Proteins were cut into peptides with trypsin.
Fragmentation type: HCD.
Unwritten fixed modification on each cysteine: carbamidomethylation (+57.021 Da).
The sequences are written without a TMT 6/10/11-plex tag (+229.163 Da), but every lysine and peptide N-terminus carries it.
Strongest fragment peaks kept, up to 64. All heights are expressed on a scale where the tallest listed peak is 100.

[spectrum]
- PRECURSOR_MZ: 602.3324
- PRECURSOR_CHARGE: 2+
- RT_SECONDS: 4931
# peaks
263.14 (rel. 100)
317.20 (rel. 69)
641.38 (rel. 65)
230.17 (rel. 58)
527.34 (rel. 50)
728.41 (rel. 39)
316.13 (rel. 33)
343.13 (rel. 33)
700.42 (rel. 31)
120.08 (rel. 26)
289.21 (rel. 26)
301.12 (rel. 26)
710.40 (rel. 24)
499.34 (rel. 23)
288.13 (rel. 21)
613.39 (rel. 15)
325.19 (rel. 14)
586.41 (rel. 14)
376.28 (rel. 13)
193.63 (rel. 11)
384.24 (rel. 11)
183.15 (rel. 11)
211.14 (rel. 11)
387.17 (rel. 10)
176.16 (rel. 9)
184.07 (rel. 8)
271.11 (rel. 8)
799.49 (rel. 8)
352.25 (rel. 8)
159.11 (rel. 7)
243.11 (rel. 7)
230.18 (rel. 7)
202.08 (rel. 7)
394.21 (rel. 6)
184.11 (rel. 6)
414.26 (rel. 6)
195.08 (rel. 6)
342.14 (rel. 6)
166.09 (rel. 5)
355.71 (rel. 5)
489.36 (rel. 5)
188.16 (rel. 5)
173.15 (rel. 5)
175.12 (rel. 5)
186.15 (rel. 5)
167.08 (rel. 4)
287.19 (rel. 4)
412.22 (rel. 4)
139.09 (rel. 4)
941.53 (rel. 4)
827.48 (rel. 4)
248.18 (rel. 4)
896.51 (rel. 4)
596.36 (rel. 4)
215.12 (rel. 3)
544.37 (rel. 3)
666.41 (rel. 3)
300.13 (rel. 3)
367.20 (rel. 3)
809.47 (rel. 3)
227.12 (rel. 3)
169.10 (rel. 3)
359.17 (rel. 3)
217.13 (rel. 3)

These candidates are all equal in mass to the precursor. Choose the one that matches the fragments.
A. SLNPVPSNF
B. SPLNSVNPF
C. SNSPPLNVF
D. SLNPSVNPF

Answer: B
Matches among the b and y ions: 3 for A, 9 for B, 2 for C and 7 for D.

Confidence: 99%
Assigned peaks:
120.08  F immonium
166.09  y1
183.15  internal-PL-CO
184.07  internal-NS-H2O
202.08  internal-NS
211.14  internal-PL
230.17  intact tag
263.14  y2
289.21  a1
317.20  b1
325.19  internal-PLN
359.17  y3-H2O
412.22  internal-PLNS
414.26  b2
499.34  a3
527.34  b3
613.39  a4
641.38  b4
700.42  a5
710.40  b5-H2O
728.41  b5
799.49  a6
809.47  b6-H2O
827.48  b6
941.53  b7